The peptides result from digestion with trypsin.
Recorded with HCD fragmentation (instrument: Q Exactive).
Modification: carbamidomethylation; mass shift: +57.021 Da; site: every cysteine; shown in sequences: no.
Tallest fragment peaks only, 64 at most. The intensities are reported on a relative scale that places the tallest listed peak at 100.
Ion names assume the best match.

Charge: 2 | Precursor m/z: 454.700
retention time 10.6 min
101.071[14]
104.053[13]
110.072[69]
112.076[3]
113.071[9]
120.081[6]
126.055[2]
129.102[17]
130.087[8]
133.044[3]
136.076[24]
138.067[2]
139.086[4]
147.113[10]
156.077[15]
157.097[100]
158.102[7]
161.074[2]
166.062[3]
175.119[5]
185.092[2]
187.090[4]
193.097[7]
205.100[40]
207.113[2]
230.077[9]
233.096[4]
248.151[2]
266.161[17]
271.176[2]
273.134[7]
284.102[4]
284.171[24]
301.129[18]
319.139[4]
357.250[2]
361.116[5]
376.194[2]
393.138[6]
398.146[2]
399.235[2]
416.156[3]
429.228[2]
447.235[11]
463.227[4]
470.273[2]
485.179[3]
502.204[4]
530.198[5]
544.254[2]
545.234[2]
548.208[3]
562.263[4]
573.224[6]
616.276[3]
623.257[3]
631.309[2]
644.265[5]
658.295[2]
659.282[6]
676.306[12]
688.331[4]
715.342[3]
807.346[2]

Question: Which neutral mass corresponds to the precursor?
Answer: 907.385 Da, i.e. (m/z − 1.00728) × 2.

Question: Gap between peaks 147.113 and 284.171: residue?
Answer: Observed difference: 137.058. Matching residue: histidine (H). Residue mass: 137.059.

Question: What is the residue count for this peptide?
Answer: Residue count: 7.

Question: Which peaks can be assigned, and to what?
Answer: 147.113 is y1 +K, 284.171 is y2 +H, 447.235 is y3 +Y, 562.263 is y4 +D, 676.306 is y5 +N, 807.346 is y6 +M, 233.096 is b2 +TM, 129.102 is y1-18, 130.087 is y1-17, 266.161 is y2-18, 429.228 is y3-18, 544.254 is y4-18, 545.234 is y4-17, 658.295 is y5-18, 659.282 is y5-17, 205.100 is a2, 230.077 is internal ND, 273.134 is internal YH-28, 301.129 is internal YH, 361.116 is internal MND, 393.138 is internal NDY, 416.156 is internal DYH, 530.198 is internal NDYH, 104.053 is immonium M, 110.072 is immonium H, 136.076 is immonium Y

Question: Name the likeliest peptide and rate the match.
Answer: TMNDYHK
Probability: 0.99

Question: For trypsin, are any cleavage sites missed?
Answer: The peptide contains none.

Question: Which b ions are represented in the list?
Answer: b2.

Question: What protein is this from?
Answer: Thioredoxin-1 (dhd, P47938), residues 6 to 12.